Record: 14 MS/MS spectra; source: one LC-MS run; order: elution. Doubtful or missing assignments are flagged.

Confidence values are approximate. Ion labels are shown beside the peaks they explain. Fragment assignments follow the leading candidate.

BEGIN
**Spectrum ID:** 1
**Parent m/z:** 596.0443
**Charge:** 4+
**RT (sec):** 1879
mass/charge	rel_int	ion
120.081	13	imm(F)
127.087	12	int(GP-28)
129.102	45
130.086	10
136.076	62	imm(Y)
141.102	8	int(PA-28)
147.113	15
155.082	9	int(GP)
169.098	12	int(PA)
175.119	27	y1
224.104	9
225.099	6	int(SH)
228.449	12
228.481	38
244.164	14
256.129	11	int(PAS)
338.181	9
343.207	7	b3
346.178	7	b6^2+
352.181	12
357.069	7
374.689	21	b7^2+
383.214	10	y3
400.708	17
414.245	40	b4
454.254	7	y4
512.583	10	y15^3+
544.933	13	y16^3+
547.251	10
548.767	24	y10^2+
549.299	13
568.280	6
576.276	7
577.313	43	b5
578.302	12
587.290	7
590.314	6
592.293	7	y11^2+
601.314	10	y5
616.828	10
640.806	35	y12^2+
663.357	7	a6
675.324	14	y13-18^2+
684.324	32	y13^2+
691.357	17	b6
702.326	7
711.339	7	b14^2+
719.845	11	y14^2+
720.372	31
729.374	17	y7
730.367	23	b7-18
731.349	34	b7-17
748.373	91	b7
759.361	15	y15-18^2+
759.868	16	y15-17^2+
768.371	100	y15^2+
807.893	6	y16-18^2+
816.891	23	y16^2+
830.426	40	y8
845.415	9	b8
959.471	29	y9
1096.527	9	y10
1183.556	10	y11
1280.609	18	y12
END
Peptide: RSVAYNGPPASPSHETGAFAHAR selected as M+1 (confidence 99%)
Neutral mass: 2380.148 Da (M+1 peak)

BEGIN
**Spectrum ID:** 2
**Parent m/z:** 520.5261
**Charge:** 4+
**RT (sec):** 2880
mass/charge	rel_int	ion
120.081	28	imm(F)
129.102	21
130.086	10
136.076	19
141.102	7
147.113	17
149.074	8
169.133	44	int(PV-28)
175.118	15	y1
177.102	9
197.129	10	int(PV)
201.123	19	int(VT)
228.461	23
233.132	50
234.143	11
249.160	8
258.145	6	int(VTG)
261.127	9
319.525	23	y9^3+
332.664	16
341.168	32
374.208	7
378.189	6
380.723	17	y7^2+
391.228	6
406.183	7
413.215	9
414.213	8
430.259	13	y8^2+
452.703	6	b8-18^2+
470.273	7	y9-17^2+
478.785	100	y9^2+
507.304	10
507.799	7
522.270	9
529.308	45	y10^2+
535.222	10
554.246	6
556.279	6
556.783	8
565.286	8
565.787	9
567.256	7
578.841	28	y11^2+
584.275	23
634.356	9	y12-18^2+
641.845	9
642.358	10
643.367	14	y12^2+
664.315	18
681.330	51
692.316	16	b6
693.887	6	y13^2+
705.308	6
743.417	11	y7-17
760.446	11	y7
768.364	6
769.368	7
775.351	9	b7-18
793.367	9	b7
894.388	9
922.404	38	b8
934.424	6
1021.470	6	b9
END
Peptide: AERMGFTEVTPVTGASLRR selected as M+1 (confidence 90%)
Neutral mass: 2078.075 Da (M+1 peak)

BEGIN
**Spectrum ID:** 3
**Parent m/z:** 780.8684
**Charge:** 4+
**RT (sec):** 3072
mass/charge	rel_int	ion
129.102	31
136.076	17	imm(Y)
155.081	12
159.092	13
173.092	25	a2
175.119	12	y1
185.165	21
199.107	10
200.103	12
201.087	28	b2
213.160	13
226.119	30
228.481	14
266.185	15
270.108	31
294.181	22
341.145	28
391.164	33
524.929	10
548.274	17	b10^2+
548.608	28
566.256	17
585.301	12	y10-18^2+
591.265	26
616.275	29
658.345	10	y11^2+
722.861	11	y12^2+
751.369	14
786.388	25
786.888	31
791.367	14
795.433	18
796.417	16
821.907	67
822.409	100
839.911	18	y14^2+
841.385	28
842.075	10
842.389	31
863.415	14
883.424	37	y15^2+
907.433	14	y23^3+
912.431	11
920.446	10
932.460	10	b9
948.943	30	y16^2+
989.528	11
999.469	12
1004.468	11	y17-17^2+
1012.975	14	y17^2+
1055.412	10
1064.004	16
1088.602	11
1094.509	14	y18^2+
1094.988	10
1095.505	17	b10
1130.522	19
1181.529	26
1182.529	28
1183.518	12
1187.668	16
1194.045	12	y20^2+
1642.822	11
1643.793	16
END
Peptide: AEAQPVHQAYQMSSFEQPFRAPYHGSR selected as M+1 (confidence 90%)
Neutral mass: 3119.444 Da (M+1 peak)

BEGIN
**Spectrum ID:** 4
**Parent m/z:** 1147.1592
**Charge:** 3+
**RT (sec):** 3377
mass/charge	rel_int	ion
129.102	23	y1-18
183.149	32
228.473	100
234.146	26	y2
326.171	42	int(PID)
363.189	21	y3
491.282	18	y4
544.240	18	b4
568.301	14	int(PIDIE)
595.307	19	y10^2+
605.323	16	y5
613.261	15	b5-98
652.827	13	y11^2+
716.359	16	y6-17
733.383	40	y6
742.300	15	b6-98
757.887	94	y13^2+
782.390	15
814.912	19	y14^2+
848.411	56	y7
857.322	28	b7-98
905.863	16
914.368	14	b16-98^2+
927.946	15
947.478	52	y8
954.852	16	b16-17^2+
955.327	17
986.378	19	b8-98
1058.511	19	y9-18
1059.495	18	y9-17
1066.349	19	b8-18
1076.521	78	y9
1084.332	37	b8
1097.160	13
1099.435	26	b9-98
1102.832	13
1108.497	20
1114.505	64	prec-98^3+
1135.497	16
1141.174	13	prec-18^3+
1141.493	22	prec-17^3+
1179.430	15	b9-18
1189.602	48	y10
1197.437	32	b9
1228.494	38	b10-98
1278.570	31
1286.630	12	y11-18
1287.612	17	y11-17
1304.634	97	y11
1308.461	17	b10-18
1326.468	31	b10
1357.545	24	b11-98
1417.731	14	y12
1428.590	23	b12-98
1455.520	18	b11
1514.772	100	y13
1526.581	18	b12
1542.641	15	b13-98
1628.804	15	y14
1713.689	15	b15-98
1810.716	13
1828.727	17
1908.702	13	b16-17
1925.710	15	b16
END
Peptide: EREES(ph)EDELEEANGNNPIDIEVDQNKESK (confidence 98%)
Error: -0.8 ppm
Neutral mass: 3438.456 Da

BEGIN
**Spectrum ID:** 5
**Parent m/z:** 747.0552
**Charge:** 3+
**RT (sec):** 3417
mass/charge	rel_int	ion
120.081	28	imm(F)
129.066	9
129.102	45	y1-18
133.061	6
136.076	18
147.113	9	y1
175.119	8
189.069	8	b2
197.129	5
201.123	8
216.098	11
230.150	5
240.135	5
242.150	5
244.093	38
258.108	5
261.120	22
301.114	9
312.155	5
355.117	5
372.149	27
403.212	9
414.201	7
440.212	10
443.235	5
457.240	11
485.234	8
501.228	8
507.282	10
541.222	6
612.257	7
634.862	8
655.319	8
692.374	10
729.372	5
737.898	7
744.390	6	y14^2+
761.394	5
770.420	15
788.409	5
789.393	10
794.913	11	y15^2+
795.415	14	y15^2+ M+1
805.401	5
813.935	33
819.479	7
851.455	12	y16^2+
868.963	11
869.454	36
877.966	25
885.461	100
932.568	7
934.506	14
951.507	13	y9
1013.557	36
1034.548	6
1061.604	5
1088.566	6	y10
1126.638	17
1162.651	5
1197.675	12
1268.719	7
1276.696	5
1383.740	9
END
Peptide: MGFSLLTSLAQHHSSHSGLVK selected as M+2 (confidence 90%)
Neutral mass: 2238.144 Da (M+2 peak)

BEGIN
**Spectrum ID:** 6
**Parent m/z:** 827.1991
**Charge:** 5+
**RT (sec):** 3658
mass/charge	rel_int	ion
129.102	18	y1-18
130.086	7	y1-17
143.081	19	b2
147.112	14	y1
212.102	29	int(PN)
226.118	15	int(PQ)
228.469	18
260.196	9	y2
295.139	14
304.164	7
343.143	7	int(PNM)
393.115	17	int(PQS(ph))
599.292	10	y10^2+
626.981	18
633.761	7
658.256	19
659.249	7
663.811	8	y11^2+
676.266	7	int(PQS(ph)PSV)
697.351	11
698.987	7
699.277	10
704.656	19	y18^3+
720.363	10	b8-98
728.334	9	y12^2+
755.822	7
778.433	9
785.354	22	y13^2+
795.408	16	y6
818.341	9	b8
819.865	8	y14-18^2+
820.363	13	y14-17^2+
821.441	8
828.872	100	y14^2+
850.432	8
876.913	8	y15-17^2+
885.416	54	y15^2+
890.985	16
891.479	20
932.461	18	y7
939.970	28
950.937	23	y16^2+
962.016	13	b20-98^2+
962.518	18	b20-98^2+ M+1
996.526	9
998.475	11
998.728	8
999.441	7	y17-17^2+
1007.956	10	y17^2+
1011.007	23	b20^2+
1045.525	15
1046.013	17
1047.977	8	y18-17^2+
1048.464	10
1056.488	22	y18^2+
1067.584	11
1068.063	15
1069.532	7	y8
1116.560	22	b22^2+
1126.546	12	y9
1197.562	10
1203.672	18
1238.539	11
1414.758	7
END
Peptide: AAPQS(ph)PSVPKKPGPPVLSSDPNMLSNEEAGHHFEQMLK (confidence 65%); alternatively AAPQSPS(ph)VPKKPGPPVLSSDPNMLSNEEAGHHFEQMLK (confidence 15%); alternatively anything else (confidence 20%)
Localization is not certain.
Neutral mass: 4130.959 Da

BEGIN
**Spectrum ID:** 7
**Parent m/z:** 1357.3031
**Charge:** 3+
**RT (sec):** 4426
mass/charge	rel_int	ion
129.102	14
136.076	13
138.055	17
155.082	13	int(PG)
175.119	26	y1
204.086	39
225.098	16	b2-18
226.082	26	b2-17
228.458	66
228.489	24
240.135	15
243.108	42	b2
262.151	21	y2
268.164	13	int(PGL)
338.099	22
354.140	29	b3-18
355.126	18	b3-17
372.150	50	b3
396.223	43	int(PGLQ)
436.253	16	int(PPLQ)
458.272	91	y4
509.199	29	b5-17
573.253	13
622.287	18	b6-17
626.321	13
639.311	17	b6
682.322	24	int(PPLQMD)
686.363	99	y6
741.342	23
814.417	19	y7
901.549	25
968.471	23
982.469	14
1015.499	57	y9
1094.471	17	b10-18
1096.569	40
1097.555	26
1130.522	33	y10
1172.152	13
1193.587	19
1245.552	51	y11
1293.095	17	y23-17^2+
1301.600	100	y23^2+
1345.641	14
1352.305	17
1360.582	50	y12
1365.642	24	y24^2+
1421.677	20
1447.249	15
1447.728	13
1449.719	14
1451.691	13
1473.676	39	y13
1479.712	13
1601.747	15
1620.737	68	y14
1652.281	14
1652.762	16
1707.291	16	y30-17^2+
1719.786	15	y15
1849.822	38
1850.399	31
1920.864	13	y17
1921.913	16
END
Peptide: QNEPGLQTEDVQKPPLQMDNSVFLDDDSNQPMPVSR selected as M+1 (confidence 85%); alternatively QNEPGLQTEDVQ(deam)KPPLQMDNSVFLDDDSNQPMPVSR (confidence 15%)
Either deamidation, or the instrument picked a heavier isotope.
Neutral mass: 4068.887 Da (M+1 peak)

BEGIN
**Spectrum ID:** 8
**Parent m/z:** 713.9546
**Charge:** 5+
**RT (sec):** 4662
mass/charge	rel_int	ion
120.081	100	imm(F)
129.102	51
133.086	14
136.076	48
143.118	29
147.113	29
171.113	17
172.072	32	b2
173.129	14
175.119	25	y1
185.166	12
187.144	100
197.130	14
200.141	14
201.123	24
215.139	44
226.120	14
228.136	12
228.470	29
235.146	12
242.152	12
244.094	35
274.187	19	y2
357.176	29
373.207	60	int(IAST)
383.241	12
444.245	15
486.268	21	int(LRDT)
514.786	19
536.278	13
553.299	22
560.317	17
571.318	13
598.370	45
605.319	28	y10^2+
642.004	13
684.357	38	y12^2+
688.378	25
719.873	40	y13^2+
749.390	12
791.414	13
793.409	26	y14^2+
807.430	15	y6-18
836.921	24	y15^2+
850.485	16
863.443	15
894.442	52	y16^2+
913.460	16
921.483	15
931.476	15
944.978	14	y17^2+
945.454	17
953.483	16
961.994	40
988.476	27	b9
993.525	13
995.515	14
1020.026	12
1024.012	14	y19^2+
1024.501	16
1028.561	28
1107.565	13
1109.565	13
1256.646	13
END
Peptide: GNVEDFGLRDTLSIASTDSFASAAELAEHREVR selected as M+2 (confidence 90%)
Neutral mass: 3564.737 Da (M+2 peak)

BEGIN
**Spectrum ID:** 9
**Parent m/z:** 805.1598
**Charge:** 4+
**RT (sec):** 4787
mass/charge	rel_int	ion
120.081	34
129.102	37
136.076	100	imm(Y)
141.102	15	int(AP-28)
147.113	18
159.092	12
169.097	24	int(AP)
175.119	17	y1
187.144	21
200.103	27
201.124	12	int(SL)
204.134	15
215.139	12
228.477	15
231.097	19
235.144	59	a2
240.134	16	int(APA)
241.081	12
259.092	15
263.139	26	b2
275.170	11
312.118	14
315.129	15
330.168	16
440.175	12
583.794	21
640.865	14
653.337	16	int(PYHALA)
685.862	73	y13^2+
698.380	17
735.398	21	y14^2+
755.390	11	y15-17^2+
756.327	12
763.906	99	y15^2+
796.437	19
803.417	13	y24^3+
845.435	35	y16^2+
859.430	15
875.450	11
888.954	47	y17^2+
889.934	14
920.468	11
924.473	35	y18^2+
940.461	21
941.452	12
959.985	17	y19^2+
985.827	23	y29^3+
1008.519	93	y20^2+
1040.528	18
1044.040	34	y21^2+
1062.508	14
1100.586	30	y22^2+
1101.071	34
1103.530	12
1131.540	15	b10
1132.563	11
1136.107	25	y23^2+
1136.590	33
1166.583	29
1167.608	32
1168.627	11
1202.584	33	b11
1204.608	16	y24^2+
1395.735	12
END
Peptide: VYTADPYHALAPAASYGVGAVASLYR(me)GGYSR (confidence 30%); alternatively anything else (confidence 70%)
Neutral mass: 3216.610 Da

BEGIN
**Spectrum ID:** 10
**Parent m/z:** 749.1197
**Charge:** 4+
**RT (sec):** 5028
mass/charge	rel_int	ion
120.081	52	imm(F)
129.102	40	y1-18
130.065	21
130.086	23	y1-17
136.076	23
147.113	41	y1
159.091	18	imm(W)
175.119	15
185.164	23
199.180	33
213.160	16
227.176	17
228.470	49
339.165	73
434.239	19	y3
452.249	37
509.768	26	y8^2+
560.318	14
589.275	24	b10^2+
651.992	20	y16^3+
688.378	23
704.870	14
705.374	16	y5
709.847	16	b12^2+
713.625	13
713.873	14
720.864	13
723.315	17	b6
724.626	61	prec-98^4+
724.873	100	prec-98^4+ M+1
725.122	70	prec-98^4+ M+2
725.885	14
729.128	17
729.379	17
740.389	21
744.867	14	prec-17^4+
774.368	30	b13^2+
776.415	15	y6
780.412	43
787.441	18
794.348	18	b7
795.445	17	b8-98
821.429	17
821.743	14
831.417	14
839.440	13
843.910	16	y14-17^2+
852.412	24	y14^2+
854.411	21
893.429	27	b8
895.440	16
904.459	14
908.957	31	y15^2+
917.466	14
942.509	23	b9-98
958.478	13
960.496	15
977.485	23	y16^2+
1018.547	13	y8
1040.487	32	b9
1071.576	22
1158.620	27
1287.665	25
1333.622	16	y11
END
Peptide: RTS(ph)AQVAVFHLQEIAEDELARDWTK (confidence 65%); alternatively RT(ph)SAQVAVFHLQEIAEDELARDWTK (confidence 25%)
Localization is not certain.
Neutral mass: 2992.450 Da

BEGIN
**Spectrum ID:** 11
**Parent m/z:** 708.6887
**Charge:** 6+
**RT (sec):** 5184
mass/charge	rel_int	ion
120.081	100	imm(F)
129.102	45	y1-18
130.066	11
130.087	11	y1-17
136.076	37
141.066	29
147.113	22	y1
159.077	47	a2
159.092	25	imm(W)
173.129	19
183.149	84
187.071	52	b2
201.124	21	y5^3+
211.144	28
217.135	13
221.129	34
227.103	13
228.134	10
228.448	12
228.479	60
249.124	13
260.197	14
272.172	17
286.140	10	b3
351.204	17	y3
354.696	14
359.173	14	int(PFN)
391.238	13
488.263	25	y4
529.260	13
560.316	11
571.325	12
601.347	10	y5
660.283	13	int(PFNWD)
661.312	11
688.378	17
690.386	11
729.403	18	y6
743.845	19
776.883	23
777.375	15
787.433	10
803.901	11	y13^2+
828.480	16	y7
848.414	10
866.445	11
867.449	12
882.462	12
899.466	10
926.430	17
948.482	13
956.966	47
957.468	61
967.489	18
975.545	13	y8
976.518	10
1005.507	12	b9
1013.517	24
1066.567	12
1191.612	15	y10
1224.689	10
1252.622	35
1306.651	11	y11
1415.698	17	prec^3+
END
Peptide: GEVTFEDVKQVFGQTTIHQHIPFNWDSEFVQLHFGK selected as M+2 (confidence 85%); alternatively anything else (confidence 15%)
Neutral mass: 4246.089 Da (M+2 peak)

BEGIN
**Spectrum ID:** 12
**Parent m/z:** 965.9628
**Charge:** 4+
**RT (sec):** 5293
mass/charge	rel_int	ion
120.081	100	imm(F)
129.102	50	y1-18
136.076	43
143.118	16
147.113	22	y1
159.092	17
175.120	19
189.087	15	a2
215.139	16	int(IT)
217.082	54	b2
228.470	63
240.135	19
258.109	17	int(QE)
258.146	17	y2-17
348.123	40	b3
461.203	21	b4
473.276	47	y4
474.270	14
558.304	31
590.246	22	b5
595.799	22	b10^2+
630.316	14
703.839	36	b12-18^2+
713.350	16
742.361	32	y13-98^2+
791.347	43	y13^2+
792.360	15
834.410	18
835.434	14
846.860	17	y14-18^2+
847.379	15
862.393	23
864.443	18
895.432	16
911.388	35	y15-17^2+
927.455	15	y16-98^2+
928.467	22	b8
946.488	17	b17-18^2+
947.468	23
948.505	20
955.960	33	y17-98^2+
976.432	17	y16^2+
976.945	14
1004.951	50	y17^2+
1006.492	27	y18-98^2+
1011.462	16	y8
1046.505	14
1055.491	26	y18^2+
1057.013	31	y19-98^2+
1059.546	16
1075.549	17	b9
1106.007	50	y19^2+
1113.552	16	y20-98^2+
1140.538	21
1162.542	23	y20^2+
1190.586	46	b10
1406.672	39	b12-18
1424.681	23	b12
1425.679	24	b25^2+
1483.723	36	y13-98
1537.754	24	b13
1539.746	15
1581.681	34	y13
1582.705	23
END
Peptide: SEMIEKPLFDFSLITTGIQEPQTDETRNS(ph)PTQK (confidence 90%); alternatively SEMIEKPLFDFSLITTGIQEPQTDET(ph)RNSPTQK (confidence 5%)
Localization is not certain.
Error: -0.2 ppm
Neutral mass: 3859.822 Da

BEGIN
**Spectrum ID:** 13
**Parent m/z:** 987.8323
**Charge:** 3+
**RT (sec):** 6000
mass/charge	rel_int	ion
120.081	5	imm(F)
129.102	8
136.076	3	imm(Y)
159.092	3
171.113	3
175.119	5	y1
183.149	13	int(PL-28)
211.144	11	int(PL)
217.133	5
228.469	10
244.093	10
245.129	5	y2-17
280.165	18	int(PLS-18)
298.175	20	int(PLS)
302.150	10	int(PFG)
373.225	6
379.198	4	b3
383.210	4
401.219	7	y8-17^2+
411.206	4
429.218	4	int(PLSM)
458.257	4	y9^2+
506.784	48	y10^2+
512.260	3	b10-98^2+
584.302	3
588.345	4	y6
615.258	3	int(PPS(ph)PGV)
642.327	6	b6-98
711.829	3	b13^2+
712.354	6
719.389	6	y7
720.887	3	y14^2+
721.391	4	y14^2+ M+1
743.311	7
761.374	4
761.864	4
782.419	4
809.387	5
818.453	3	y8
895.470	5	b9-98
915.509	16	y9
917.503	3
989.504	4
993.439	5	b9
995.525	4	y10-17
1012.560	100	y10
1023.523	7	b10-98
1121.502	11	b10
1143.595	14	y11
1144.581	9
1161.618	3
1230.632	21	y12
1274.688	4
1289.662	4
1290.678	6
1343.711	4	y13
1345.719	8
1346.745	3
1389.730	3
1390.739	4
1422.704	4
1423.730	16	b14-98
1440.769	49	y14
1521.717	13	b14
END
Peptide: KYSPPS(ph)PGVQPFGVPLSMPPVMAAALSR (confidence 90%)
Error: +1.9 ppm
Neutral mass: 2960.475 Da

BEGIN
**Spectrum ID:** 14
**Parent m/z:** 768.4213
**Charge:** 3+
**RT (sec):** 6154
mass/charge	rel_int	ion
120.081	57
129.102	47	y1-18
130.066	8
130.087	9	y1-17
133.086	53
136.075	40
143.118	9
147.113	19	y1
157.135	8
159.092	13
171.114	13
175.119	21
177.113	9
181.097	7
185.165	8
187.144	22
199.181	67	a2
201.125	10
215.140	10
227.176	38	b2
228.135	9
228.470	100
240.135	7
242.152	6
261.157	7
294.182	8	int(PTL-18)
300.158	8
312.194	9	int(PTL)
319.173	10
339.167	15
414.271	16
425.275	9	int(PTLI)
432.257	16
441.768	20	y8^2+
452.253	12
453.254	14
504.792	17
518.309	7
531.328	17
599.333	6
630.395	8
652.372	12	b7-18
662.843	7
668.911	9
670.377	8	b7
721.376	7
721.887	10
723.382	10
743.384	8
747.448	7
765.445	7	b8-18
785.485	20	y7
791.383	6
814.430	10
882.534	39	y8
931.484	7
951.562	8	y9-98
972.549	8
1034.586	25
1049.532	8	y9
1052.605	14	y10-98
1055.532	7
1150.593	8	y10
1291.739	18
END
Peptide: LIASSPTLISGITS(ph)PPLLDSIK (confidence 90%)
Error: -0.7 ppm
Neutral mass: 2302.242 Da

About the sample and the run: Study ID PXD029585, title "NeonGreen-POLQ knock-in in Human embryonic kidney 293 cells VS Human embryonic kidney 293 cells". Organism of origin: Homo sapiens. Sample conditions: strain: HEK-293T; material: nuclear extract; extract: mNeonGreen-Trap immunoprecipitation. The proteins underwent trypsin digestion. Instrument: Orbitrap Exploris 480; fragmentation: HCD.